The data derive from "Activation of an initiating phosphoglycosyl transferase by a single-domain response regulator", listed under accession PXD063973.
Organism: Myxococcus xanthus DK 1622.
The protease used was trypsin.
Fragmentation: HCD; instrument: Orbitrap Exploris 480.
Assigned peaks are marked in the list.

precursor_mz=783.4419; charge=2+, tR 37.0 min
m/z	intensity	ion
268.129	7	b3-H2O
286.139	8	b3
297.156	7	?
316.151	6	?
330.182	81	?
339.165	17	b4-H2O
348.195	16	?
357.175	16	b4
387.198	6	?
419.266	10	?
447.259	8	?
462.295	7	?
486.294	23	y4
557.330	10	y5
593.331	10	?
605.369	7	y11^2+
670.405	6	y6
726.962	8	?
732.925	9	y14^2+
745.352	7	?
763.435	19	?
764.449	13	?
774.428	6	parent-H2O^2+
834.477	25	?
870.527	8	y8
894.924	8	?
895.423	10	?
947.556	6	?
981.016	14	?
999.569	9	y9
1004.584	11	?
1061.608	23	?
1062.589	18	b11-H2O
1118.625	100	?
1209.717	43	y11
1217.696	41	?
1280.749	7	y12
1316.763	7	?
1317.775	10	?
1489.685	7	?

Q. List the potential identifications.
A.
1. TPSAPLESILAPLEK (99%)
Probably mixed in: FTVVGGGLAGLMTTIK, 2+, precursor 782.94. Ions: b3 348.20, b4 447.26, y4 462.30, y5 593.33, y7 763.44, y8 834.48, y9 947.56, y10 1004.58, y11 1061.61, y12 1118.63, y13 1217.70, y14 1316.76